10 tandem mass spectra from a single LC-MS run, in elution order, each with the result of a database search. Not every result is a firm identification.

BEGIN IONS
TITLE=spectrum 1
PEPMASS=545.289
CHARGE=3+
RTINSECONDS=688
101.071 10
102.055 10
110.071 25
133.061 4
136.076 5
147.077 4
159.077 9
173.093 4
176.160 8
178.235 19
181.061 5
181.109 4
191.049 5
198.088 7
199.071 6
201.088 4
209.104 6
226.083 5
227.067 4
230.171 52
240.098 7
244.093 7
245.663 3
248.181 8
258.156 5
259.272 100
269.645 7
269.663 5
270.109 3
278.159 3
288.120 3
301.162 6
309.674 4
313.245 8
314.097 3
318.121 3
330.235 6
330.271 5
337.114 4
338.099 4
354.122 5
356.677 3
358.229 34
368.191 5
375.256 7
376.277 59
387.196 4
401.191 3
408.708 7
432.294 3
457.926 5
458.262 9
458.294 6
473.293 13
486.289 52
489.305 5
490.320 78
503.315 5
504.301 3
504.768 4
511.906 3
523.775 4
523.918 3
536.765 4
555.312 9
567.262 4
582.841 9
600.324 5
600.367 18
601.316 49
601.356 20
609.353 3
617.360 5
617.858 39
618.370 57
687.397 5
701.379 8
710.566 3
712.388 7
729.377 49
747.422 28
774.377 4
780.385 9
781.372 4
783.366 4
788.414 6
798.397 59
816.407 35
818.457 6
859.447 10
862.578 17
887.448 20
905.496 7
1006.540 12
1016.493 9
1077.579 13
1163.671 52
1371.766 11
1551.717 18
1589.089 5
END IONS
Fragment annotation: y1 = 376.277, y2 = 490.320, y2^2+ = 245.663, y4 = 747.422, y5 = 818.457, y6 = 905.496, b1 = 358.229, b2 = 486.289, b3 = 601.316, b4 = 729.377, b5 = 816.407, b6 = 887.448, b7 = 1016.493, y2-NH3 = 473.293, y3-H2O = 600.367, y3-NH3 = 601.356, b5-H2O = 798.397, a1 = 330.235, a2 = 458.294, a4 = 701.379, a5 = 788.414, a6 = 859.447, int SA = 159.077, int AE-CO = 173.093, int AE = 201.088, int QN(deam) = 244.093, int SAE-H2O = 270.109, int SAE = 288.120, immonium Q = 101.071, immonium E = 102.055, tag ion = 230.171
Top candidate: (tmt)-QQN(deam)QSAEQNK(tmt)
Confidence in the match: very strong, 99%
Matched intensity: 51%
Residues the ladder does not order: none

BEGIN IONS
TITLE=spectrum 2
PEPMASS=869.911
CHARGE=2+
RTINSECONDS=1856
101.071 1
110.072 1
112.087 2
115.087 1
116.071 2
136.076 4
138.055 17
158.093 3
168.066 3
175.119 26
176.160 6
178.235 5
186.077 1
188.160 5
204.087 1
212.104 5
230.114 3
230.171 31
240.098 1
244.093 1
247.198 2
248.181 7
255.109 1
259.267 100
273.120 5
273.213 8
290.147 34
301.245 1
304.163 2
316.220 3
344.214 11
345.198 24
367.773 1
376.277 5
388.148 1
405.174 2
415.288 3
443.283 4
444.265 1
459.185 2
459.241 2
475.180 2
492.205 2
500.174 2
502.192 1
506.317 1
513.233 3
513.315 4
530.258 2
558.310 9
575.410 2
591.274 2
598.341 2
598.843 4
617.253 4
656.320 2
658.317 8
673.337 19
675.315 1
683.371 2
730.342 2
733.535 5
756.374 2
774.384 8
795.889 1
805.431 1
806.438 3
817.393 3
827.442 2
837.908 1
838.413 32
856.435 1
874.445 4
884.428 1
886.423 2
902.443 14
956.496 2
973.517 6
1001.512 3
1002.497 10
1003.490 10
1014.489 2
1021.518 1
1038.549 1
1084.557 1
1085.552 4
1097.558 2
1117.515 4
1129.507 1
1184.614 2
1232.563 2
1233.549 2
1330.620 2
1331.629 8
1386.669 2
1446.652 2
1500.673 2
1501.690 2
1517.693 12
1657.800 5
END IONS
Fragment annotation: y1 = 175.119, y2 = 290.147, y3 = 405.174, y4 = 492.205, y5 = 591.274, b1 = 345.198, b2 = 444.265, b3 = 558.310, b4 = 673.337, b5 = 774.384, b6 = 902.443, b7 = 1001.512, y1-NH3 = 158.093, y2-NH3 = 273.120, y3-NH3 = 388.148, y4-NH3 = 475.180, y10-CH4SO = 1117.515, y12-CH4SO = 1330.620, b5-H2O = 756.374, b6-H2O = 884.428, b8-CH4SO = 1084.557, a6 = 874.445, a7 = 973.517, precursor-CH4SO^2+ = 837.908, int NDTQ = 459.185, immonium Q = 101.071, immonium R-NH3 = 112.087, tag ion = 230.171
Top candidate: (tmt)-N(deam)VNDTQVM(ox)VSDDR
Confidence in the match: weak, 55%
Other possibilities: (tmt)-NVN(deam)DTQVM(ox)VSDDR (weak, 45%)
Positional isomers that this scan does not fully resolve.

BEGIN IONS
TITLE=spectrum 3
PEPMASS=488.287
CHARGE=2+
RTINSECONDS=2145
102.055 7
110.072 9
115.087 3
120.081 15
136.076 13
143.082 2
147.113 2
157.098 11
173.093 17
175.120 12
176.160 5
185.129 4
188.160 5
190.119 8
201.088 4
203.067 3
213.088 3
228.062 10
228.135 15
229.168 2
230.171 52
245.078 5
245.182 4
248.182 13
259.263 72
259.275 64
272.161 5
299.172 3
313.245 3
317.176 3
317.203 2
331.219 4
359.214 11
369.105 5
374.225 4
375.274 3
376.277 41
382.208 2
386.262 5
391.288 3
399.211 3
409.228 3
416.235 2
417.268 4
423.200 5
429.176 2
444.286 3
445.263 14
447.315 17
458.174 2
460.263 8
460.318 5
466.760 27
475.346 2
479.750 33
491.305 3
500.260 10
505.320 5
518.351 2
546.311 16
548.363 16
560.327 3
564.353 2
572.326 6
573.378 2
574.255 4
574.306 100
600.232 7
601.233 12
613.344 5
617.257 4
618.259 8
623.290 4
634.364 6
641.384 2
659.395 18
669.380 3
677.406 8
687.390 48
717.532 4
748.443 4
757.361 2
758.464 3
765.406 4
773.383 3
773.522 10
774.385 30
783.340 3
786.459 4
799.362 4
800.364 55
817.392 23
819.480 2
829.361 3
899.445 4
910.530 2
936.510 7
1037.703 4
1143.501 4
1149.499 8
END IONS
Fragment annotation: none made
Top candidate: no peptide assigned

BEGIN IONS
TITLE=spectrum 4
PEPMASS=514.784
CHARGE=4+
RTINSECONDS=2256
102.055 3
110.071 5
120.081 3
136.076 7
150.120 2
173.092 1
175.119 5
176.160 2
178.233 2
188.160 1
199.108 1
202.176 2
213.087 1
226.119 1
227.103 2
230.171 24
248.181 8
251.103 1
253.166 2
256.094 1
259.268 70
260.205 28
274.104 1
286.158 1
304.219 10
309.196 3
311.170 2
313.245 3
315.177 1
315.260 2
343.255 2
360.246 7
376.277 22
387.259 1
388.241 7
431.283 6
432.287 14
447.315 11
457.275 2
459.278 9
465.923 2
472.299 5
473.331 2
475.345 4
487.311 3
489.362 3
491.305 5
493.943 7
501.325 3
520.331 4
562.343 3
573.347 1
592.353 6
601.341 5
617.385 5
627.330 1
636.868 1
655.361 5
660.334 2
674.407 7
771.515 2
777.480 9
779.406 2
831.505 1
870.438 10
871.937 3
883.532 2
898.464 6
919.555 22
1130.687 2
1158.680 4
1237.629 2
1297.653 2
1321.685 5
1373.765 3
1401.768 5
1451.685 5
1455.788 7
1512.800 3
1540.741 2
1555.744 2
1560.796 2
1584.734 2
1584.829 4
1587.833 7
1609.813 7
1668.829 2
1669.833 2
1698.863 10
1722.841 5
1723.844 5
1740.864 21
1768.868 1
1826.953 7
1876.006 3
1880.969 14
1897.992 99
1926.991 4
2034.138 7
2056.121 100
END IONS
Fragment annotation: y1 = 376.277, y2 = 447.315, y4 = 655.361, y9 = 1455.788, y10 = 1584.829, b1 = 343.255, b2 = 472.299, b3 = 601.341, b6 = 1158.680, b7^2+ = 636.868, b8 = 1401.768, b10 = 1609.813, a1 = 315.260, a3 = 573.347, a6 = 1130.687, a8 = 1373.765, precursor = 2056.121, immonium E = 102.055, tag ion = 230.171
Top candidate: (tmt)-LEEAK(tmt)ENEADAK(tmt) + a sodium ion in place of a proton (+21.982 Da) (site open)
Confidence in the match: weak, 40%
Other possibilities: something else (weak, 60%)

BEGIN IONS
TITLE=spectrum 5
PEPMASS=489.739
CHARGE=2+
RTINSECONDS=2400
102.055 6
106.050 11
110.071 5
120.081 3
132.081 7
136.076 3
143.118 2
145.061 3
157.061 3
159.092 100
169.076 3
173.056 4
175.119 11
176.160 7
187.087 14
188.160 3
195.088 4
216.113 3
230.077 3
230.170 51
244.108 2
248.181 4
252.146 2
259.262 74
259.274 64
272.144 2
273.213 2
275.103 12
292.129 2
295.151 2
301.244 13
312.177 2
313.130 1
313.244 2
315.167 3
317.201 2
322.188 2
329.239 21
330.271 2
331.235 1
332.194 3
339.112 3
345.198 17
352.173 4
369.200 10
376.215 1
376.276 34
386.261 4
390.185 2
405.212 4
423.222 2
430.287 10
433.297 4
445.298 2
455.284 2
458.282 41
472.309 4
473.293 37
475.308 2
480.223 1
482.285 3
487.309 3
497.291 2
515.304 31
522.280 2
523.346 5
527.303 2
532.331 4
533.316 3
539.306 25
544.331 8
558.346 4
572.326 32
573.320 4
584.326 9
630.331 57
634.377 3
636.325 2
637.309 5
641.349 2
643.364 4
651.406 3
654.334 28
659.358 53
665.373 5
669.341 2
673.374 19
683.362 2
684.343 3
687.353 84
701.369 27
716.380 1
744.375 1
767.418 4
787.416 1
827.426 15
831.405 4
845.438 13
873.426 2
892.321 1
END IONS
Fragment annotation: y1 = 106.050, y2 = 292.129, b1 = 329.239, b2 = 458.282, b3 = 515.304, b4 = 630.331, b5 = 687.353, b6 = 873.426, b3-H2O = 497.291, b5-H2O = 669.341, a1 = 301.244, a2 = 430.287, a3 = 487.309, a5 = 659.358, a6 = 845.438, int GN(deam)G = 230.077, immonium E = 102.055, immonium W = 159.092, tag ion = 230.170
Top candidate: (tmt)-VEGN(deam)GWS
Confidence in the match: very strong, 98%
Matched intensity: 45%
Residues the ladder does not order: none

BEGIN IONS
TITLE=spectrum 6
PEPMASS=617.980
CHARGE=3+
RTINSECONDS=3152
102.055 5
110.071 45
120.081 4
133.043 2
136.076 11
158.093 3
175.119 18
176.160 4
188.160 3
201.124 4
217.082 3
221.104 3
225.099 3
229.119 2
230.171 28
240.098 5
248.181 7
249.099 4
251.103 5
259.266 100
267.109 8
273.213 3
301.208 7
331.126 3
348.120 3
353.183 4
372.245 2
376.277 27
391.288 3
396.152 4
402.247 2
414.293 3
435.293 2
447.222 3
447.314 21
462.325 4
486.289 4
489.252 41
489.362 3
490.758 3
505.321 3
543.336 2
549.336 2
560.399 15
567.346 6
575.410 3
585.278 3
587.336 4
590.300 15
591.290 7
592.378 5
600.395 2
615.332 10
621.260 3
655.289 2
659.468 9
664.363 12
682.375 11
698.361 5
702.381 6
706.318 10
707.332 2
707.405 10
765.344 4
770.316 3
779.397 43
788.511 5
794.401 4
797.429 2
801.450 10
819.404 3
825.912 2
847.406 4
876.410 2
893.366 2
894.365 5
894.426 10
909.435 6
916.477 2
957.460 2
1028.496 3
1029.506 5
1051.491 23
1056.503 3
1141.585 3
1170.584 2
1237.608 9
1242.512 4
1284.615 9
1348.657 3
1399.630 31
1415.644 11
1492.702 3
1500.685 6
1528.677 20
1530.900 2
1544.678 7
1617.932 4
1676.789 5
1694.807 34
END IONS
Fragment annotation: y1 = 175.119, y6 = 702.381, y7 = 801.450, y11 = 1237.608, b1 = 301.208, b2 = 372.245, b3 = 486.289, b4 = 615.332, b8 = 1051.491, b11 = 1348.657, y1-NH3 = 158.093, a1 = 273.213, a4 = 587.336, immonium E = 102.055, tag ion = 230.171
Top candidate: (tmt)-AANELGEDVPTISER plus a sodium ion in place of a proton (+21.982 Da), site not determined
Confidence in the match: weak, 40%
Other possibilities: something else (weak, 60%)

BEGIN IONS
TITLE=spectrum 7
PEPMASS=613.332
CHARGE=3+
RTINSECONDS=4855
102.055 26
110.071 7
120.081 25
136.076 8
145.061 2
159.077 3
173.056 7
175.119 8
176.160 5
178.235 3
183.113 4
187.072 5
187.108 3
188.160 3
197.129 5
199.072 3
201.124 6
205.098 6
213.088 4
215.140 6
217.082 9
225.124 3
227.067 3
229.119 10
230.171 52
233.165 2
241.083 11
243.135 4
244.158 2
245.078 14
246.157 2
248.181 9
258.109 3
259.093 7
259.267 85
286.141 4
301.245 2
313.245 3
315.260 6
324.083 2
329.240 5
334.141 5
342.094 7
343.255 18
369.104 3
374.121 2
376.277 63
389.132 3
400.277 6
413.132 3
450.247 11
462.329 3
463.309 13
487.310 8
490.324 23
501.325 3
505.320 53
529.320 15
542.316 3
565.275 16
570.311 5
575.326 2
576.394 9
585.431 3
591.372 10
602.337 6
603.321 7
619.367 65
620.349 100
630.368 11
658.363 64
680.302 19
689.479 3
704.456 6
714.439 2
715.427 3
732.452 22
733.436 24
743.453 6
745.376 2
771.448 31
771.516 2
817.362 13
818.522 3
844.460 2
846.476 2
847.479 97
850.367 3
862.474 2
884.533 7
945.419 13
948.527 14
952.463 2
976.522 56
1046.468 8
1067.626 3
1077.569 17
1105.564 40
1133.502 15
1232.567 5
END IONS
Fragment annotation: y1 = 376.277, y2 = 505.320, y3 = 620.349, y4 = 733.436, y5 = 862.474, b1 = 343.255, b2 = 490.324, b3 = 619.367, b4 = 732.452, b5 = 847.479, b6 = 976.522, b7 = 1105.564, y2-H2O = 487.310, y2-H2O^2+ = 244.158, y3-H2O = 602.337, y3-NH3 = 603.321, y4-H2O = 715.427, y5-H2O = 844.460, b4-H2O = 714.439, a1 = 315.260, a2 = 462.329, a3 = 591.372, a4 = 704.456, a6 = 948.527, a7 = 1077.569, int ID-CO = 201.124, int EI-CO = 215.140, int DE-CO = 217.082, int EI-H2O = 225.124, int DE-H2O = 227.067, int ID = 229.119, int EE-H2O = 241.083, int EI = 243.135, int DE = 245.078, int EE = 259.093, int DEE = 374.121, immonium E = 102.055, immonium F = 120.081, tag ion = 230.171
Top candidate: (tmt)-LFEIDEELN(deam)EK(tmt)
Confidence in the match: very strong, 99%
Matched intensity: 62%
Residues the ladder does not order: none

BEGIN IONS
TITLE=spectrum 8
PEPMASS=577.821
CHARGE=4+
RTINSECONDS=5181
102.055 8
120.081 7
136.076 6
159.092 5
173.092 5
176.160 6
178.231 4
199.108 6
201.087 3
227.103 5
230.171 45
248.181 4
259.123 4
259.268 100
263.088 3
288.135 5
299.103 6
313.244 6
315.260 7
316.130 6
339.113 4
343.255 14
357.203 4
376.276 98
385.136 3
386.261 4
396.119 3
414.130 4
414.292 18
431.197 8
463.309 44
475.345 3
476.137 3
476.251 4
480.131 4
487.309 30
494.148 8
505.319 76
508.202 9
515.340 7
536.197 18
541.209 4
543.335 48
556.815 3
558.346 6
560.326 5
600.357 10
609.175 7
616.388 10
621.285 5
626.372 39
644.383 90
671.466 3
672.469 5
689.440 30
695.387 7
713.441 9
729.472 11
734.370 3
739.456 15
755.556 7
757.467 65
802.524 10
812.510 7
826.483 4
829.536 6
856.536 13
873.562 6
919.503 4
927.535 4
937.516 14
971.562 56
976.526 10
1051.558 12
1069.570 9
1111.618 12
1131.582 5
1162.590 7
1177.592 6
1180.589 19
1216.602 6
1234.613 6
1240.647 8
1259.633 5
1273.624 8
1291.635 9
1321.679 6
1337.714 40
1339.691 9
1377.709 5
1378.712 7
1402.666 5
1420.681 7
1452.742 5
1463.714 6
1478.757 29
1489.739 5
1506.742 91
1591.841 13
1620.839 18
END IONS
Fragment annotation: y1 = 376.276, y2 = 505.319, y4 = 689.440, y5 = 802.524, y10 = 1337.714, y11 = 1452.742, b1 = 343.255, b2 = 414.292, b3 = 543.335, b4 = 644.383, b5 = 757.467, b6 = 856.536, b7 = 971.562, b11 = 1377.709, b12 = 1506.742, y2-H2O = 487.309, y3-H2O = 558.346, b4-H2O = 626.372, b5-H2O = 739.456, a1 = 315.260, a3 = 515.340, a4 = 616.388, a5 = 729.472, a12 = 1478.757, int AE-CO = 173.092, int AE = 201.087, int PE(na)TGE = 536.197, immonium E = 102.055, tag ion = 230.171, b11 iso1 = 1378.712
Top candidate: (tmt)-LAETLVDPETGEILAEK(tmt) + a sodium ion in place of a proton (+21.982 Da) (site open)
Confidence in the match: strong, 90%

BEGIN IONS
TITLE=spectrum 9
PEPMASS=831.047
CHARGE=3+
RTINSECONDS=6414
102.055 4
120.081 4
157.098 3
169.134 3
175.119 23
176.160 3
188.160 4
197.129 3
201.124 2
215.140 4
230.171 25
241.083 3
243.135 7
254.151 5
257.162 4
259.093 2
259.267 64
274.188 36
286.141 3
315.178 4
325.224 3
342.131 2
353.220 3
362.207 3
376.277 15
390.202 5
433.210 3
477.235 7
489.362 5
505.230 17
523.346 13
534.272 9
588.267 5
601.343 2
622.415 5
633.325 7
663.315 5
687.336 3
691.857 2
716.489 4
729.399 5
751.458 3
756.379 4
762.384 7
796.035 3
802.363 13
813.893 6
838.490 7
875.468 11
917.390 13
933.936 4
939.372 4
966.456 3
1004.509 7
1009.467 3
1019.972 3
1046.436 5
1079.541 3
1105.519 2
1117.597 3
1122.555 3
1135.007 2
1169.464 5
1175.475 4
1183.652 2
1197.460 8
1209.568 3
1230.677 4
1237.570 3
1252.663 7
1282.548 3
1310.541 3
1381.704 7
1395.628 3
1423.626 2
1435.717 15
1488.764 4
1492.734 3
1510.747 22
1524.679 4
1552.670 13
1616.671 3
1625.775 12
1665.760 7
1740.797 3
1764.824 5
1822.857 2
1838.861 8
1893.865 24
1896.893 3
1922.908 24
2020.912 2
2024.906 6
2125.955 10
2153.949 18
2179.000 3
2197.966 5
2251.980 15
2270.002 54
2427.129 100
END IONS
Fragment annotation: y1 = 175.119, y2 = 274.188, y4 = 534.272, y5 = 663.315, y6 = 762.384, y7 = 875.468, y8 = 1004.509, y9 = 1117.597, y10 = 1230.677, y11 = 1381.704, y12 = 1510.747, y13 = 1625.775, y14 = 1740.797, b1 = 390.202, b2 = 505.230, b11 = 1616.671, y2-NH3 = 257.162, y12-H2O = 1492.734, y15-NH3 = 1822.857, y16-CH4SO = 1922.908, b3-CH4SO = 588.267, b4-CH4SO = 687.336, b5-CH4SO = 802.363, b6-CH4SO = 917.390, b7-CH4SO = 1046.436, b8-CH4SO = 1197.460, b9-CH4SO = 1310.541, b10-CH4SO = 1423.626, b11-CH4SO = 1552.670, b12-CH4SO = 1665.760, b13-CH4SO = 1764.824, b14-CH4SO = 1893.865, b15-CH4SO = 2024.906, b16-CH4SO = 2153.949, a1 = 362.207, a2 = 477.235, immonium E = 102.055, tag ion = 230.171
Top candidate: (tmt)-C(cam)DM(ox)VDDEELLELVEMEVR + a sodium ion in place of a proton (+21.982 Da) (site open)
Confidence in the match: strong, 90%

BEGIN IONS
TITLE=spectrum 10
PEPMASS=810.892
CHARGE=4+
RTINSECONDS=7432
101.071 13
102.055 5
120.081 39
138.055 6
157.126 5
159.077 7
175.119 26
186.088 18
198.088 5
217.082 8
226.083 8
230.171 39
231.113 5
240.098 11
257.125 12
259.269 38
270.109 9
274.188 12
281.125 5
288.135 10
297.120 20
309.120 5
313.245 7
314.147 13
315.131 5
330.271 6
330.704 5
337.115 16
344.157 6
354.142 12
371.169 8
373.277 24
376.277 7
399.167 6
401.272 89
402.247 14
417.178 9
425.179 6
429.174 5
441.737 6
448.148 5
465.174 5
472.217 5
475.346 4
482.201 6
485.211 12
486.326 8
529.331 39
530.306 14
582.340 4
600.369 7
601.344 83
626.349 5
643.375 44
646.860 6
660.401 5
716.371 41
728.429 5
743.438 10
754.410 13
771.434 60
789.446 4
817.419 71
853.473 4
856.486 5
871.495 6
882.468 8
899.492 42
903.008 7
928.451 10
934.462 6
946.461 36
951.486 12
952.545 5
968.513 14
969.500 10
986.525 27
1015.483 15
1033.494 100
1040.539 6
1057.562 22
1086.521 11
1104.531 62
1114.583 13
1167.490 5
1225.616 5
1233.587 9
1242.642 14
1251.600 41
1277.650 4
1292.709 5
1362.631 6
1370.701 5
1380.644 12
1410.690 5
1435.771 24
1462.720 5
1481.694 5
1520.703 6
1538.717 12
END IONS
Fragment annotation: none made
Top candidate: no confident match

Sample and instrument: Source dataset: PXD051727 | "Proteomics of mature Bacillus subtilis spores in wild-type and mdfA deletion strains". Organism of origin: Bacillus subtilis PY79. The proteins were cleaved with trypsin. Data were collected on Orbitrap Fusion.